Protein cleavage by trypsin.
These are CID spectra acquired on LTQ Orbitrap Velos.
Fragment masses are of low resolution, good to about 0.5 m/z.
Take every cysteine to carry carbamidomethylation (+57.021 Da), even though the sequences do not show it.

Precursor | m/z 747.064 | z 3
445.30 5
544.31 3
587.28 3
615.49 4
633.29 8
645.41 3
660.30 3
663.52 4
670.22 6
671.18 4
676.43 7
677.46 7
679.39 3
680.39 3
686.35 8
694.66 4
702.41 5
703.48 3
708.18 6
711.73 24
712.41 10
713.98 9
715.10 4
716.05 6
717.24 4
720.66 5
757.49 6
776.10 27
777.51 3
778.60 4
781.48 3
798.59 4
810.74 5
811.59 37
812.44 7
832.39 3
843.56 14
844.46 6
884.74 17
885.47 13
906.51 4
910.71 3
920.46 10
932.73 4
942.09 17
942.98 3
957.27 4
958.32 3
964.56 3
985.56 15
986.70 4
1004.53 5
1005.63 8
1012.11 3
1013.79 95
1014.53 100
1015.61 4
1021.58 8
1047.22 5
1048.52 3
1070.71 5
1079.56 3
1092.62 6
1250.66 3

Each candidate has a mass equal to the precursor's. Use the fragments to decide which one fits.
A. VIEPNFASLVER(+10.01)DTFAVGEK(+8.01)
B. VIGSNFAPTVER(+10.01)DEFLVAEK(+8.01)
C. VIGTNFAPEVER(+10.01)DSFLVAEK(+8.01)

VIGSNFAPTVER(+10.01)DEFLVAEK(+8.01), listed as B.

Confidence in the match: confident, 99%
Annotation: {"776.10": "y13^2", "811.59": "y14^2", "843.56": "y7", "844.46": "y7 iso1", "884.74": "b16-H2O^2 or y15^2", "942.09": "y16^2", "985.56": "y17^2", "1013.79": "y18^2", "1070.71": "y19^2"}